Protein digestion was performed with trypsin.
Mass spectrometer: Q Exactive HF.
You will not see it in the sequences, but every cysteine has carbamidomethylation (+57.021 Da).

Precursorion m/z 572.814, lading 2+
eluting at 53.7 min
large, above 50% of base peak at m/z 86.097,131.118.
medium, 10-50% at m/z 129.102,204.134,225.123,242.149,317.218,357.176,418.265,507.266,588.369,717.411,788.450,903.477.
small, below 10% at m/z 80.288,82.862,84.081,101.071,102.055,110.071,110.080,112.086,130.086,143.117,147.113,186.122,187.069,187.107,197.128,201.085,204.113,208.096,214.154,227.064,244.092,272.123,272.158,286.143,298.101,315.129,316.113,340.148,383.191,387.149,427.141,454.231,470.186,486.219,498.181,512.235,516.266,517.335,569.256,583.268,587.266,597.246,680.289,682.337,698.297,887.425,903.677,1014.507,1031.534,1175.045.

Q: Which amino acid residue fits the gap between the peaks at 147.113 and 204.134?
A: The gap comes to 57.021. The residue that fits is glycine (G), residue mass 57.021.

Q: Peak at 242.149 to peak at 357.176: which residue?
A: A residue mass of 115.027, that of aspartate (D), matches the observed gap of 115.027.

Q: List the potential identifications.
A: LQDAEAVTIGK (99%)

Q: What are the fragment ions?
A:
| m/z | ion |
|---|---|
| 84.081 | immonium K-NH3 |
| 86.097 | immonium L/I |
| 101.071 | immonium Q |
| 102.055 | immonium E |
| 129.102 | y1-H2O |
| 130.086 | y1-NH3 |
| 147.113 | y1 |
| 186.122 | y2-H2O |
| 187.069 | internal DA |
| 187.107 | y2-NH3 |
| 201.085 | internal AE |
| 204.134 | y2 |
| 214.154 | a2 |
| 225.123 | b2-NH3 |
| 242.149 | b2 |
| 244.092 | internal QD |
| 272.123 | internal AEA |
| 272.158 | internal AVT |
| 298.101 | internal DAE-H2O |
| 315.129 | internal QDA |
| 316.113 | internal DAE |
| 317.218 | y3 |
| 340.148 | b3-NH3 |
| 357.176 | b3 |
| 387.149 | internal DAEA |
| 418.265 | y4 |
| 507.266 | y10-H2O^2+ |
| 516.266 | y10^2+ |
| 517.335 | y5 |
| 588.369 | y6 |
| 717.411 | y7 |
| 788.450 | y8 |
| 903.477 | y9 |
| 1014.507 | y10-NH3 |
| 1031.534 | y10 |

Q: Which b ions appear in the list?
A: b2 and b3.

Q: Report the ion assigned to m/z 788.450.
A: m/z 788.450 is labelled y8, which refers to the last 8 residues (AEAVTIGK), charge 1+.

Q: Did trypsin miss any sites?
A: Zero.

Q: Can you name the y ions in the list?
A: y1, y2, y3, y4, y5, y6, y7, y8, y9 and y10.